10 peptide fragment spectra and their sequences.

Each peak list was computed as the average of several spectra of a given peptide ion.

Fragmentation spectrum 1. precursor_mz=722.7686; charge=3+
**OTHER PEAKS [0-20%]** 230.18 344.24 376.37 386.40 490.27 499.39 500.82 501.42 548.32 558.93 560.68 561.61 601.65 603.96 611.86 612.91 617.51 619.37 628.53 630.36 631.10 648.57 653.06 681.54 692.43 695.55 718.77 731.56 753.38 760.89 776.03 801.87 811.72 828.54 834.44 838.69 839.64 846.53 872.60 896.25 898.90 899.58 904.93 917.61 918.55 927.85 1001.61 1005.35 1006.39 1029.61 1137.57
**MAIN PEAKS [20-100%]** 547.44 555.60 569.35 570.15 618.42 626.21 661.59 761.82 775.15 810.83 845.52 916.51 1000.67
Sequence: (+229.16)-RIPLYQHIANLAGNK(+229.16) (prob. 0.99)
Monoisotopic mass: 2165.2839 Da
Intensity explained: 69%
Explained peaks:
mz,ion
376.37,y1
386.40,b1
490.27,y2
499.39,b2
500.82,b6(2+)
547.44,y3
548.32,y3+i
569.35,b7(2+)
618.42,y4
619.37,y4+i
626.21,b8(2+)
661.59,b9(2+)
681.54,a4
692.43,b4-NH3
718.77,b10(2+)
731.56,y5
775.15,b11(2+)
810.83,b12(2+)
828.54,y6-NH3
834.44,y13(2+)
845.52,y6
846.53,y6+i
872.60,b5
896.25,b14(2+)
899.58,y7-NH3
916.51,y7
917.61,y7+i
1000.67,b6
1001.61,b6+i
1029.61,y8
1137.57,b7

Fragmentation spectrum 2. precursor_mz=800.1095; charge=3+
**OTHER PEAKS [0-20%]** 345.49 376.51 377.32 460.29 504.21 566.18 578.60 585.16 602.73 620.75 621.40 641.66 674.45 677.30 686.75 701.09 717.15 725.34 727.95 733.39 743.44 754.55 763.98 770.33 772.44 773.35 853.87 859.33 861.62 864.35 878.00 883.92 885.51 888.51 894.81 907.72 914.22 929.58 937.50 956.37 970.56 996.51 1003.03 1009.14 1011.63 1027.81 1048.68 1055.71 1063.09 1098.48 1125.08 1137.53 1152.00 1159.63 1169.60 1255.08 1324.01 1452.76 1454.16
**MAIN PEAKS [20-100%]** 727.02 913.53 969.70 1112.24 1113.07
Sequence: (+229.16)-DQLADIAAAAALVSSQALDAVR (prob. 0.90)
Monoisotopic mass: 2397.3066 Da
Intensity explained: 45%
Explained peaks:
mz,ion
460.29,y4
620.75,b11(2+)
677.30,b12(2+) or y14-H2O(2+)
686.75,y14(2+)
727.02,b13(2+)
770.33,b14(2+)
859.33,y8
878.00,b16(2+)
885.51,b6
913.53,b17(2+)
956.37,b7
969.70,b18(2+)
1063.09,b20(2+)
1098.48,b9
1112.24,b21(2+)
1169.60,b10
1452.76,b13

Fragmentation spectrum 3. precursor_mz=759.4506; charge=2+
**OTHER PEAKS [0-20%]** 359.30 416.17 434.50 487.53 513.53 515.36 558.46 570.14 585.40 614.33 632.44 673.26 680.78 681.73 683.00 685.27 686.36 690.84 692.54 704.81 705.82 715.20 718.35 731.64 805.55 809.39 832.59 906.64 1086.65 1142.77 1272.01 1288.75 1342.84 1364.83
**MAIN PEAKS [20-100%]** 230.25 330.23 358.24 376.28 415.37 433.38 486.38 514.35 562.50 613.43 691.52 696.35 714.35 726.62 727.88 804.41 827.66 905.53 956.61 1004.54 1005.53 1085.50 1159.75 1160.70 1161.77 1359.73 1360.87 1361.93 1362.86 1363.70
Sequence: (+229.16)-QGVVTLEEGK(+229.16) (prob. 0.99)
Monoisotopic mass: 1516.8867 Da
Intensity explained: 65%
Explained peaks:
mz,ion
330.23,a1
358.24,b1
359.30,b1+i
376.28,y1
415.37,b2
433.38,y2
434.50,y2+i
486.38,a3
514.35,b3
515.36,b3+i
562.50,y3
585.40,a4
613.43,b4
614.33,b4+i
691.52,y4
692.54,y4+i
714.35,b5
715.20,b5+i
804.41,y5
805.55,y5+i
809.39,b6-H2O
827.66,b6
905.53,y6
906.64,y6+i
956.61,b7
1004.54,y7
1005.53,y7+i
1085.50,b8
1086.65,b8+i
1142.77,b9 or y9-H2O
1160.70,y9
1161.77,y9+i

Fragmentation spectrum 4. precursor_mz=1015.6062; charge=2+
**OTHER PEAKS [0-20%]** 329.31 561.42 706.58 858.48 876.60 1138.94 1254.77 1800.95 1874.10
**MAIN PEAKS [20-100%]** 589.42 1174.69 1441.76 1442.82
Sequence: (+229.16)-VLFPGLLANVASGGEK(+229.16) (prob. 0.90)
Monoisotopic mass: 2029.1978 Da
Intensity explained: 94%
Explained peaks:
mz,ion
329.31,b1
561.42,a3
589.42,b3
706.58,y5
858.48,y7-H2O
876.60,y7
1174.69,y10
1441.76,y13
1442.82,y13+i

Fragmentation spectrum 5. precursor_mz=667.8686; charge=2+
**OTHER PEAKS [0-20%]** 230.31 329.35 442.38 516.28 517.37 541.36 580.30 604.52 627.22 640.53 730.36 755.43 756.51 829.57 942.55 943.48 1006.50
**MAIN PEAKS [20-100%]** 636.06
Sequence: (+229.16)-VLVVDGGGSM(+15.99)R (prob. 0.99)
Monoisotopic mass: 1333.7227 Da
Intensity explained: 22%
Explained peaks:
mz,ion
329.35,b1
442.38,b2
541.36,b3
580.30,y6
640.53,b4
755.43,b5
756.51,b5+i

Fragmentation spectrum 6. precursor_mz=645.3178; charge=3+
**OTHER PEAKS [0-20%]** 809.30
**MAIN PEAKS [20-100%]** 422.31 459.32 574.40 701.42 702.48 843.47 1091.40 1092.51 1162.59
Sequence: (+229.16)-SANAAQANM(+15.99)ELEFHR (prob. 0.90)
Monoisotopic mass: 1932.9315 Da
Intensity explained: 90%
Explained peaks:
mz,ion
422.31,b7(2+)
459.32,y3
701.42,y5
702.48,y5+i
809.30,y14(2+)
843.47,b7
1091.40,y8
1092.51,y8+i
1162.59,y9

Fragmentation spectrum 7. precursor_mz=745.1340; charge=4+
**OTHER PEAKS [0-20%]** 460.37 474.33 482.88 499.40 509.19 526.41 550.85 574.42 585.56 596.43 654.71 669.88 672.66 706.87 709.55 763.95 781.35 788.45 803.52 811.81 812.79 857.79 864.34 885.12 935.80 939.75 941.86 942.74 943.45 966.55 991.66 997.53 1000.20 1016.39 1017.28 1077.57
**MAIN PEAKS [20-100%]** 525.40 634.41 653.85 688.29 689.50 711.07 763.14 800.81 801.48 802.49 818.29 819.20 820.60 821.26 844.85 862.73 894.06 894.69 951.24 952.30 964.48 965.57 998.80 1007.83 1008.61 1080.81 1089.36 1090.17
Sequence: (+229.16)-MVNNIYLNFDAFHGDK(+229.16)DHGGVR (prob. 0.99)
Monoisotopic mass: 2976.5070 Da
Intensity explained: 47%
Explained peaks:
mz,ion
460.37,b2
525.40,y5
526.41,y5+i
574.42,b3
653.85,y10(2+)
688.29,b4
763.14,y12(2+) or b11(2+)
801.48,b5
802.49,b5+i
820.60,y13(2+)
894.06,y14(2+)
951.24,y15(2+)
964.48,b6
965.57,b6+i
997.53,y7
1007.83,y16(2+)
1077.57,b7
1089.36,y17(2+)

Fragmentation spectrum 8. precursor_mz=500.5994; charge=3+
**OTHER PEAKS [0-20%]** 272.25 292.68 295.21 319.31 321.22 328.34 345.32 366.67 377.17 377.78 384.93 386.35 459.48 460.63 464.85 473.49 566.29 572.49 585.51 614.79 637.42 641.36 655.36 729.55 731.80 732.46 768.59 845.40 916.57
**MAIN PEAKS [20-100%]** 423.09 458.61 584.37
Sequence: (+229.16)-N(+0.98)GAVC(+57.02)LAPTNPR (prob. 0.99)
Monoisotopic mass: 1498.7765 Da
Intensity explained: 87%
Explained peaks:
mz,ion
272.25,y2
292.68,y5(2+)
328.34,y6(2+)
345.32,b1
386.35,y3
423.09,b6(2+)
458.61,b7(2+)
464.85,y8(2+)
572.49,b4
584.37,y5
585.51,y5+i
655.36,y6
732.46,b5
768.59,y7
845.40,b6
916.57,b7

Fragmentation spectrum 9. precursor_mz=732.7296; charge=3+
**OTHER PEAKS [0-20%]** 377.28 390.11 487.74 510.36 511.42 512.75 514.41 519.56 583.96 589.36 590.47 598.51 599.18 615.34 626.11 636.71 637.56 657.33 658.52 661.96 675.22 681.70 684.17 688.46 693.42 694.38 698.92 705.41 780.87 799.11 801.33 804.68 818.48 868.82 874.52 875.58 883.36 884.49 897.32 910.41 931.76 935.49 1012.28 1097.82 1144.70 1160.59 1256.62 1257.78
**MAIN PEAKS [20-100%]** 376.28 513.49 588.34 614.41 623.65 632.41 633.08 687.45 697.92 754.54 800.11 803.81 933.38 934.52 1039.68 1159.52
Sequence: (+229.16)-GTPGYLDPEYFLTHK(+229.16) (prob. 0.99)
Monoisotopic mass: 2195.1669 Da
Intensity explained: 45%
Explained peaks:
mz,ion
376.28,y1
377.28,y1+i
513.49,y2
514.41,y2+i
519.56,y6(2+)
583.96,y7(2+)
614.41,y3
615.34,y3+i
632.41,y8(2+)
661.96,b10(2+)
687.45,b5-H2O
688.46,b5-H2O+i
705.41,b5
818.48,b6
874.52,y5
875.58,y5+i
933.38,b7
934.52,b7+i
1159.52,b9
1160.59,b9+i

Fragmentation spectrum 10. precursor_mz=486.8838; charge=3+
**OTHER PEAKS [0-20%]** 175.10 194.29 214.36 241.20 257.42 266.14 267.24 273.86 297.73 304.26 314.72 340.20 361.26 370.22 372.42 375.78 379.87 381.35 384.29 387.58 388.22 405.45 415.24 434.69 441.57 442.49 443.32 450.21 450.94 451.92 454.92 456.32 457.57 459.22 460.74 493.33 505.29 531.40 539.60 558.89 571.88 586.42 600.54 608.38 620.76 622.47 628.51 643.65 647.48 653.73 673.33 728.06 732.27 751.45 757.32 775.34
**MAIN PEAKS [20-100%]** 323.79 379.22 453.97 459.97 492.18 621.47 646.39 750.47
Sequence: (+229.16)-DFEENGSM(+15.99)ER (prob. 0.90)
Monoisotopic mass: 1457.6296 Da
Intensity explained: 21%
Explained peaks:
mz,ion
304.26,y2
492.18,b2
493.33,b2+i
621.47,b3
622.47,b3+i
750.47,b4
751.45,b4+i

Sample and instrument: Sample species: Zea mays. Fragmentation was carried out by CID. The fragment scans are low resolution (about ±0.5 m/z).